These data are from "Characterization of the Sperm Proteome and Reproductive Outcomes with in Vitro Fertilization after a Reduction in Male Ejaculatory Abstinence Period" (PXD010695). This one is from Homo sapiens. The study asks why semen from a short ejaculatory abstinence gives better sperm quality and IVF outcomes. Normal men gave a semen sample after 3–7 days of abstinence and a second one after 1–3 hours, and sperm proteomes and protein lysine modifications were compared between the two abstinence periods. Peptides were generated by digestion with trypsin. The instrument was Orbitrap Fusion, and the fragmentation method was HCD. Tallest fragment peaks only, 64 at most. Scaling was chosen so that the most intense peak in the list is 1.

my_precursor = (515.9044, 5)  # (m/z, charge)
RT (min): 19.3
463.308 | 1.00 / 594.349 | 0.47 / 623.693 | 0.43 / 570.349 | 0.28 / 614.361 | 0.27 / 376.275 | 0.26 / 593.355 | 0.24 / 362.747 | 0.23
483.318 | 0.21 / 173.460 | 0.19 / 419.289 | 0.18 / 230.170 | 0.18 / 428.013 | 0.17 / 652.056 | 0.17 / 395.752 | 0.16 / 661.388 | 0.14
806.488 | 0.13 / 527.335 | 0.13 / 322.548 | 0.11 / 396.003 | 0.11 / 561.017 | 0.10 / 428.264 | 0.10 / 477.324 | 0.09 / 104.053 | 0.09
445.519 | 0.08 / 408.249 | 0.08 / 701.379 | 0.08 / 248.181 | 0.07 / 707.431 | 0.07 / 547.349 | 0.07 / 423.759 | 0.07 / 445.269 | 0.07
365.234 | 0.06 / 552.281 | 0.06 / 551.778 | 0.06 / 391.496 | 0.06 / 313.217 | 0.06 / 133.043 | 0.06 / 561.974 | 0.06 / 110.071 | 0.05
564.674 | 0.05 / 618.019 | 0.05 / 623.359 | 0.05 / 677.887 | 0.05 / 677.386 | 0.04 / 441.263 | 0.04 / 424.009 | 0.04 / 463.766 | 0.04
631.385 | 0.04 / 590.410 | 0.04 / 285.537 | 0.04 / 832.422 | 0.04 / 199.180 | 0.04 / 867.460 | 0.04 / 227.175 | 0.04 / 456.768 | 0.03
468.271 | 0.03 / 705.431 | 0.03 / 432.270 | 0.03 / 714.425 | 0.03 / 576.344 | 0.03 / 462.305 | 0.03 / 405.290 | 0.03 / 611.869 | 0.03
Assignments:
463.308 y2
594.349 y3
623.693 b9+++
570.349 b8+++
376.275 y1
362.747 b2++
483.318 b4++
419.289 b3++
230.170 intact tag
661.388 b10+++
527.335 b7+++
322.548 b4+++
104.053 immonium M
408.249 b6+++
707.431 y4
547.349 b5++
365.234 b5+++
133.043 immonium C(cam)
110.071 immonium H
677.887 y7++ isotope
677.386 y7++
867.460 y5
611.869 b6++
Proposed sequence: (+229.16)-K(+229.16)HLQQEK(+229.16)EC(+57.02)LMSK(+229.16)
Confidence in the match: 0.99
Modifications: a TMT 6/10/11-plex tag on the N-terminus, a TMT 6/10/11-plex tag on K1, a TMT 6/10/11-plex tag on K7, carbamidomethylation on C9 and a TMT 6/10/11-plex tag on K13
Chemical formula: C101[13C]16H199N25[15N]4O30S2
Calculated mass: 2574.4797 Da
Intensity explained: 57%
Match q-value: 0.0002
From protein: Outer dense fiber protein 2 (ODF2, Q5BJF6)
Species: Homo sapiens
Residues the ladder does not order: K1-H2